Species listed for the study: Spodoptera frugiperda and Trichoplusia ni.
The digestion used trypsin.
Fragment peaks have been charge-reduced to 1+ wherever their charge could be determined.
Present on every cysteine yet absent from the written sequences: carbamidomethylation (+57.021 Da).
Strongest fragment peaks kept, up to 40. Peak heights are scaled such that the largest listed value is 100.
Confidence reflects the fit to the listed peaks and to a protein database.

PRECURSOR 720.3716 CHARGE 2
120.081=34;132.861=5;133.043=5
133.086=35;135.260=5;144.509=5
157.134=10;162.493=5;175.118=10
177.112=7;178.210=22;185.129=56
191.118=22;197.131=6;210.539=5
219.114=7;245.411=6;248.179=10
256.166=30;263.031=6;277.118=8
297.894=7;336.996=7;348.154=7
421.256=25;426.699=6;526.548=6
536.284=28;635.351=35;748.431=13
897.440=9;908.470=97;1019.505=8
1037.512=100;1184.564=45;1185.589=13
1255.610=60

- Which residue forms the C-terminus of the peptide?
  R (arginine).

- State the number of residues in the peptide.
  Length: 12 residues.

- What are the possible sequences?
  {"LAAFECLVDFVR": 0.99}

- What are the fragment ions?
  1037.512 = y8 | 908.470 = y7 | 1255.610 = y10 | 185.129 = b2 | 1184.564 = y9 | 635.351 = y5 | 120.081 = F immonium | 256.166 = b3 | 536.284 = y4 | 421.256 = y3 | 191.118 = internal-AF-CO | 748.431 = y6 | 157.134 = a2 | 175.118 = y1 | 1019.505 = b9 | 277.118 = internal-FE | 348.154 = internal-AFE | 219.114 = internal-AF | 133.043 = C(cam) immonium

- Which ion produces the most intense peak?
  m/z 1037.512 is identified as y8, representing the last 8 residues (ECLVDFVR), charge 1+.

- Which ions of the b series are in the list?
  b2, b3 and b9.

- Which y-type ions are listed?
  y1, y3, y4, y5, y6, y7, y8, y9 and y10.